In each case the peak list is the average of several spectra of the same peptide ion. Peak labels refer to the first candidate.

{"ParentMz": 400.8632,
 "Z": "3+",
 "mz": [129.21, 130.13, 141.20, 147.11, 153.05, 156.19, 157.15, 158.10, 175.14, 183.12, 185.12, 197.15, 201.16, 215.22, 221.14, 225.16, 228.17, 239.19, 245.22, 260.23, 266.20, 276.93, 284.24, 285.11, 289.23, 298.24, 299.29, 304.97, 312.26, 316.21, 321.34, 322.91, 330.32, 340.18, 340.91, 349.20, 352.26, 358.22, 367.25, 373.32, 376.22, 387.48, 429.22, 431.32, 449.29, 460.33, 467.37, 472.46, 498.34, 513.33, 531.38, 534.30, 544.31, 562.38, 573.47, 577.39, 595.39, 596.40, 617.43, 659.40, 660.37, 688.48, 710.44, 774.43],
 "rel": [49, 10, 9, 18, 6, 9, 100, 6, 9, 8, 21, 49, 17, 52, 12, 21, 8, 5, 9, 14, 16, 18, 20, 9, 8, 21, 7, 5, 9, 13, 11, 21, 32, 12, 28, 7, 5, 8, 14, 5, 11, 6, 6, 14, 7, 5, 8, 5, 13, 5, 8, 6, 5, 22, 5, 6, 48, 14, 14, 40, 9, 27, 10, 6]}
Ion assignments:
147.11 → y1 +K
284.24 → y2 +H
431.32 → y3 +M(+15.99)
562.38 → y4 +M
659.40 → y5 +P
330.32 → y5++
774.43 → y6 +D
185.12 → b2 +AI
129.21 → y1-H2O
266.20 → y2-H2O
544.31 → y4-H2O
157.15 → a2
660.37 → y5 iso1
Call: AIELDPMM(+15.99)HK
Est. probability: 70%
Lower-ranked matches: AIELDPM(+15.99)MHK, probability 30%

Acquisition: Species of origin: Zea mays. Precursors were fragmented using HCD. The fragment scans are low resolution (about ±0.5 m/z).